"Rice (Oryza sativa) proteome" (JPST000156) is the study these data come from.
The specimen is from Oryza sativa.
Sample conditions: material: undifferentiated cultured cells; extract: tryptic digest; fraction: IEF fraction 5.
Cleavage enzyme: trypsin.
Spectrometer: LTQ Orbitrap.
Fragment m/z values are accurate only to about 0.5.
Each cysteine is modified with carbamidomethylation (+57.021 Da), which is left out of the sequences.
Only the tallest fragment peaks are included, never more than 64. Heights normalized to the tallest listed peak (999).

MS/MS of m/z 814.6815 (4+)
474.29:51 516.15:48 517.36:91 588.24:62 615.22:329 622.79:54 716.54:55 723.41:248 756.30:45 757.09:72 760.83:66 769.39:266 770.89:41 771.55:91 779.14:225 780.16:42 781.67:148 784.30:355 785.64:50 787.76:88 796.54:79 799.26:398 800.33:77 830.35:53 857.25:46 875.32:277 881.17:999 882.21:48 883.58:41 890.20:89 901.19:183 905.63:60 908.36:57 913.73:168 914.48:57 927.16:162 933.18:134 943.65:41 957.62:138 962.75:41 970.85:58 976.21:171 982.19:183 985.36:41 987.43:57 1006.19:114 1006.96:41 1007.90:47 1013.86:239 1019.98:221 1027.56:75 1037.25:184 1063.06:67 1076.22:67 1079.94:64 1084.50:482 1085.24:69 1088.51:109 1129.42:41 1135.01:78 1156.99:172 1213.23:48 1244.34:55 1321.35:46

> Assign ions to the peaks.
881.17 [y24+++], 1084.50 [y19++], 615.22 [b6], 769.39 [b8], 723.41 [y19+++], 1019.98 [y28+++], 982.19 [y27+++], 1156.99 [b22++], 933.18 [y26+++], 1088.51 [b11], 517.36 [y4], 1135.01 [y20++], 588.24 [y5], 905.63 [y16++], 987.43 [b10], 622.79 [y11++], 830.35 [y7], 516.15 [b5], 1321.35 [y24++], 943.65 [y8], 985.36 [y17++]

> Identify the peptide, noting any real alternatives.
VVLFGVPGAFTPTCSNQHVPGFINQAEQLK
Reliability: 0.99

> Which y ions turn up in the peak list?
y4, y5, y7, y8, y11, y16, y17, y19, y20, y24, y26, y27 and y28.

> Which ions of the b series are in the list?
b5, b6, b8, b10, b11 and b22.

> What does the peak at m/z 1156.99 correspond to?
The peak at m/z 1156.99 comes from b22++, that is, the first 22 residues (VVLFGVPGAFTPTCSNQHVPGF), charge 2+.